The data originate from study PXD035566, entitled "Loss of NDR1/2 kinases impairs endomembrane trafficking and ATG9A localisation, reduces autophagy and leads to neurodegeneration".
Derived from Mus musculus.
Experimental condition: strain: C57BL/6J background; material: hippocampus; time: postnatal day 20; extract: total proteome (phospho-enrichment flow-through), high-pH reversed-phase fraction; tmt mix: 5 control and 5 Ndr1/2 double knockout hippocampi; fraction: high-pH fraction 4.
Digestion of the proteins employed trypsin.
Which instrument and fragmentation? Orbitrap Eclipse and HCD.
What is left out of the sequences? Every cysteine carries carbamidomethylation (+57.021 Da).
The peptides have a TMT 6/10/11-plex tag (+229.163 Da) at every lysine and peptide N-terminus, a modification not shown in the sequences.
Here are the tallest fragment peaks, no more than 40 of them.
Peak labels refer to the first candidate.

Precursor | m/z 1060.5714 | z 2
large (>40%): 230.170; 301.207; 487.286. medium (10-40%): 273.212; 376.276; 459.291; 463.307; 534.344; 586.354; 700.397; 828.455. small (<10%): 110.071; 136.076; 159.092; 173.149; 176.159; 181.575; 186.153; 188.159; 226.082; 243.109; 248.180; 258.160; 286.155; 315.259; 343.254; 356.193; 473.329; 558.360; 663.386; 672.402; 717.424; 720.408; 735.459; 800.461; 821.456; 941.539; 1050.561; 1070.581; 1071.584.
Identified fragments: 376.276: y1+ +K, 463.307: y2+ +S, 534.344: y3+ +A, 663.386: y4+ +E, 720.408: y5+ +G, 821.456: y6+ +T, 1050.561: y8+ +TQ, 301.207: b1+ +A, 487.286: b2+ +W, 586.354: b3+ +V, 700.397: b4+ +N, 828.455: b5+ +Q, 941.539: b6+ +L, 1070.581: b7+ +E, 273.212: a1+, 459.291: a2+, 558.360: a3+, 672.402: a4+, 800.461: a5+, 243.109: internal NQ, 258.160: internal WV-CO, 286.155: internal WV, 356.193: internal NQL, 159.092: Imm-W, 230.170: intact tag, 1071.584: b7+ isotope
Best candidate: AWVNQLETQTGEASK
Estimated probability: 0.99
Modifications: only the fixed ones
Formula: C87[13C]8H152N22[15N]2O30
Theoretical neutral mass: 2119.1315 Da
Precursor error: -1.5 ppm
Backbone bonds with an ion: 13 of 14
Species: Mus musculus